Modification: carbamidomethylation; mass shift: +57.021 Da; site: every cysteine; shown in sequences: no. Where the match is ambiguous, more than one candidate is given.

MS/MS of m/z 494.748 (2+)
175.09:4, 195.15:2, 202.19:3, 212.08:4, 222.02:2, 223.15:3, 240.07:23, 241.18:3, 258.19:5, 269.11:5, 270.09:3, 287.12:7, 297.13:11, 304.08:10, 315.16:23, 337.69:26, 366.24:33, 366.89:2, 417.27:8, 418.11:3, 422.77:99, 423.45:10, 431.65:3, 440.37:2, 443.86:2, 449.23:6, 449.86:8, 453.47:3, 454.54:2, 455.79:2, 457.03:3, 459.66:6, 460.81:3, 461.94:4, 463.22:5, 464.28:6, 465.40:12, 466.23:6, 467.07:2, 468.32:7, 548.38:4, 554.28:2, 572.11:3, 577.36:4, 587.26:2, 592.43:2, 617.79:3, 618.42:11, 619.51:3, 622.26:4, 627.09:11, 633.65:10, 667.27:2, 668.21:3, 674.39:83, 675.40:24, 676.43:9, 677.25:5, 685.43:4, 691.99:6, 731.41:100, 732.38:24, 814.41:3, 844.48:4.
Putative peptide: GSLGPCLER, probability 0.99
Mods: only the fixed ones
Calculated mass: 987.4808 Da
Explained intensity: 71%
Protein: WAP four-disulfide core domain 2 (WFDC2, A0A8V0YTD7)
Residues: 198-206
Taxon: Gallus gallus
Order not fixed by the main ion series: G1-S2
Fragment ions:
175.09	y1 +R
304.08	y2 +E
417.27	y3 +L
577.36	y4 +C
674.39	y5 +P
337.69	y5++
731.41	y6 +G
366.24	y6++
844.48	y7 +L
422.77	y7++
258.19	b3 +GSL
315.16	b4 +G
685.43	b7 +PCL
814.41	b8 +E
240.07	b3-H2O
297.13	b4-H2O
554.28	b6-H2O
667.27	b7-H2O
418.11	y3 isotope
675.40	y5 isotope
732.38	y6 isotope

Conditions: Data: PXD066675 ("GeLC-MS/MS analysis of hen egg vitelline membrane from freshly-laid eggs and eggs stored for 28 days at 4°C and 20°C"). This sample is of Gallus gallus origin. The study asks how the proteome of the hen egg vitelline membrane changes during 28 days of egg storage at 4 °C and at 20 °C. Membranes from freshly laid eggs and from stored eggs were pooled (six pools of four eggs per condition) and analysed by label-free GeLC-MS/MS in technical triplicate. The sample: strain: Lohmann Tradition laying hens; material: egg vitelline membrane; time: 28 days storage; treatment: storage at 4 °C. The peptides come from proteins digested with trypsin. Instrument = LTQ Orbitrap Velos. MS2 resolution: low (0.5 m/z tolerance).